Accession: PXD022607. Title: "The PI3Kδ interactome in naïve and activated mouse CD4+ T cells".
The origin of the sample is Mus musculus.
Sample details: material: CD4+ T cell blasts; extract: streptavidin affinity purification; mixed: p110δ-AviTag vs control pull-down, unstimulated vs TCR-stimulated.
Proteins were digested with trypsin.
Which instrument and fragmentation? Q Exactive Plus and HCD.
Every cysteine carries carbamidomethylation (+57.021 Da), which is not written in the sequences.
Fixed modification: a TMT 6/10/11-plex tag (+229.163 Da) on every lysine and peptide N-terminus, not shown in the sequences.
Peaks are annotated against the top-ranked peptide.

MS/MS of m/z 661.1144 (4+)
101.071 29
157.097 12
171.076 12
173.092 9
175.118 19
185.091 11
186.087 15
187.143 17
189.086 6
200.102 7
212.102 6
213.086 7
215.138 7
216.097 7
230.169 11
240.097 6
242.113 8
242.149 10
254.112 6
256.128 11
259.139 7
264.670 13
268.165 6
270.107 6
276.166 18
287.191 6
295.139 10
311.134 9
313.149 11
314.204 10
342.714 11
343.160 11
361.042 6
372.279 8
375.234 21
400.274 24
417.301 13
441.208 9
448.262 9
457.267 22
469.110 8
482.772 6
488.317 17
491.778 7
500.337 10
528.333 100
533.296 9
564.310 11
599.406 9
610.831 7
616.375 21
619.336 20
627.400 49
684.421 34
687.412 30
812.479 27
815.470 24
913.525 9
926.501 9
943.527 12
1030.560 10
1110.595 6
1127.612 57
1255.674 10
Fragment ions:
101.07: imm. Q
157.10: VG internal
171.08: TS-H2O internal
173.09: TA internal
175.12: y1
185.09: PS internal
186.09: GQ internal
187.14: TI-CO internal
189.09: TS internal
200.10: QA internal
215.14: TI internal
216.10: SQ internal
230.17: tag ion
242.15: LQ internal
259.14: y2-NH3
276.17: y2
287.19: b1
295.14: QPS-H2O internal
313.15: QPS internal
314.20: IVT internal
372.28: a2
375.23: y3
400.27: b2
441.21: QPSQ internal
488.32: y4
500.34: a3
528.33: b3
564.31: y10++
599.41: a4
616.38: y5
619.34: y11-H2O++
627.40: b4
684.42: b5
687.41: y6
812.48: b6
815.47: y7
913.53: b7
926.50: y8-NH3
943.53: y8
1030.56: y9
1110.60: y10-NH3
1127.61: y10
1255.67: y11
Proposed sequence: GLQVGQTSTATIQPSQQAQIVTR
Chance of being right: 99%
Matched intensity: 80%
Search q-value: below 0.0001
Source protein: TOX high mobility group box family member 4 (Tox4, Q8BU11)
Residues: 399-421